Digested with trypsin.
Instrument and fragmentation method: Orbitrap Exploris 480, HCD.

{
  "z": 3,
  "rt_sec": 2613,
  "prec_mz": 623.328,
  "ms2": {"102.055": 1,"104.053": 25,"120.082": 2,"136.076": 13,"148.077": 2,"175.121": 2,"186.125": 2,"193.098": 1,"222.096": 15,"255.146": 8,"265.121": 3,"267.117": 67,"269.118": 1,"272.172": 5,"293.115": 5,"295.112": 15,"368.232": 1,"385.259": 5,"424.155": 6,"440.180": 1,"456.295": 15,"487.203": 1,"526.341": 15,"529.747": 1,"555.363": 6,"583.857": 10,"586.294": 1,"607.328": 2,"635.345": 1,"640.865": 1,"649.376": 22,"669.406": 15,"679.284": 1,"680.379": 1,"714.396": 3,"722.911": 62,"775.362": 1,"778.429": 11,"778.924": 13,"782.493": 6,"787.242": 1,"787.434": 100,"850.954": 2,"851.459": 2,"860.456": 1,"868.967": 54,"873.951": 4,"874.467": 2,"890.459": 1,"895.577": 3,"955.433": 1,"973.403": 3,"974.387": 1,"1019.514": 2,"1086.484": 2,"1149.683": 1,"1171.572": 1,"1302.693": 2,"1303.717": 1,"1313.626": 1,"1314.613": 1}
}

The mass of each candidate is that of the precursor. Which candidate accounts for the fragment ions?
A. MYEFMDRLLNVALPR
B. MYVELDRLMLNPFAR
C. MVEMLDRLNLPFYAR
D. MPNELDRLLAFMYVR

A, namely MYEFMDRLLNVALPR. For the b and y ions, the match counts are 20 for A, 4 for B, 2 for C and 2 for D.

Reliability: 99%
Explained peaks: 102.055 = immonium E; 104.053 = immonium M; 120.082 = immonium F; 136.076 = immonium Y; 175.121 = y(1); 255.146 = y(2)-NH3; 265.121 = int. YE-CO; 267.117 = a(2); 272.172 = y(2); 293.115 = int. YE; 295.112 = b(2); 368.232 = y(3)-NH3; 385.259 = y(3); 424.155 = b(3); 456.295 = y(4); 487.203 = b(7)²⁺; 526.341 = y(9)²⁺; 555.363 = y(5); 583.857 = y(10)²⁺; 640.865 = y(11)-NH3²⁺; 649.376 = y(11)²⁺; 669.406 = y(6); 714.396 = y(12)-NH3²⁺; 722.911 = y(12)²⁺; 778.429 = y(13)-H2O²⁺; 778.924 = y(13)-NH3²⁺; 782.493 = y(7); 787.434 = y(13)²⁺; 860.456 = y(14)-NH3²⁺; 868.967 = y(14)²⁺; 895.577 = y(8); 973.403 = b(7); 1086.484 = b(8); 1149.683 = y(10)-NH3; 1313.626 = b(10)